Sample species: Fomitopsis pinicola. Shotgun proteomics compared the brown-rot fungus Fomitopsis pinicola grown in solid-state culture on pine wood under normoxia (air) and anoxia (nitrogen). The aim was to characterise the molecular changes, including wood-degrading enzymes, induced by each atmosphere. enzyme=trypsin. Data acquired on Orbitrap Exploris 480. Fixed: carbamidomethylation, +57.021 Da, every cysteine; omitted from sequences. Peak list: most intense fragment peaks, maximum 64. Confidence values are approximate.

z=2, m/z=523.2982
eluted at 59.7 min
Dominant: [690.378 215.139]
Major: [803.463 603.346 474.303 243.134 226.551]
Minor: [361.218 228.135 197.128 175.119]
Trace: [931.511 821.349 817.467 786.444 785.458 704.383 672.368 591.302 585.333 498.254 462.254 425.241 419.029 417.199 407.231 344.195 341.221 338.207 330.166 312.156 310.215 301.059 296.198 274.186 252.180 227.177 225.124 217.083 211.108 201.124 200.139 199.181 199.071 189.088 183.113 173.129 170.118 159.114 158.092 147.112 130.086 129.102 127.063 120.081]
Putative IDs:
#1 ELLSELSVR: 0.99
Modified residues: none | Formula: C45H80N12O16 | Precursor error: +0.3 ppm | Share of listed intensity explained: 77% | Bonds covered: 7 of 8
Assigned peaks:
y1 175.119
y2 274.186
y3 361.218
y4 474.303
y5 603.346
y6 690.378
y7 803.463
b2 243.134
y1-NH3 158.092
y3-NH3 344.195
y5-H2O 585.333
y6-H2O 672.368
y7-H2O 785.458
b2-H2O 225.124
b3-H2O 338.207
b4-H2O 425.241
a2 215.139
internal LS-CO 173.129
internal LS-H2O 183.113
internal SE-CO 189.088
internal SE-H2O 199.071
internal LL-CO 199.181
internal LS 201.124
internal SE 217.083
internal LL 227.177
internal LSE-H2O 312.156
internal LSE 330.166
internal SELS 417.199
Probable co-eluting peptide: LNLLESVEK/2 at m/z 522.80, with y1 147.112, b2 228.135, b3 341.221, y4 462.254, y5 591.302, y6 704.383, y7 817.467, y8 931.511